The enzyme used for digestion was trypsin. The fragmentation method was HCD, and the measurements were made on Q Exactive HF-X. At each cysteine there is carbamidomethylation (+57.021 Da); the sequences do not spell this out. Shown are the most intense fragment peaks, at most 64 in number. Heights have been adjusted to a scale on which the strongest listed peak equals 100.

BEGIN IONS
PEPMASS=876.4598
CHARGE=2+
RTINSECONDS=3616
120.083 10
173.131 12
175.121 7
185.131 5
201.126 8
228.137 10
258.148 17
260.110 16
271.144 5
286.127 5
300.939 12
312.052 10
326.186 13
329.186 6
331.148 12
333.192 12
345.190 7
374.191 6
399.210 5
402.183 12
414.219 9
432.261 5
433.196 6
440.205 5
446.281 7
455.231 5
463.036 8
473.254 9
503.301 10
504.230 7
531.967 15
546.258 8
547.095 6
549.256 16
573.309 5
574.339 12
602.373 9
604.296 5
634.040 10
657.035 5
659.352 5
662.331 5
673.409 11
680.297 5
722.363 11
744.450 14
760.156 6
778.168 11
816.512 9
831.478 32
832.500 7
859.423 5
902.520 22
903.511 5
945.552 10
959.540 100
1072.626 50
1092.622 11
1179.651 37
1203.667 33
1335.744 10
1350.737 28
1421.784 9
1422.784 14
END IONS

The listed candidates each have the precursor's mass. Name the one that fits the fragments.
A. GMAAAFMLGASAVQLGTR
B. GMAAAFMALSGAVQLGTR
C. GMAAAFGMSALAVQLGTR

The answer is GMAAAFMLGASAVQLGTR, option A. Number of matched b and y ions: 18 for A, 15 for B and 13 for C.

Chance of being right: 99%
Identified fragments:
120.083  F immonium
175.121  y1
228.137  internal VQ
258.148  internal SAV
260.110  b3
329.186  internal LGAS
331.148  b4
333.192  y3
374.191  a5
402.183  b5
446.281  y4
549.256  b6
574.339  y5
673.409  y6
680.297  b7
744.450  y7
831.478  y8
902.520  y9
959.540  y10
1072.626  y11
1203.667  y12
1350.737  y13
1421.784  y14
1422.784  y14 13C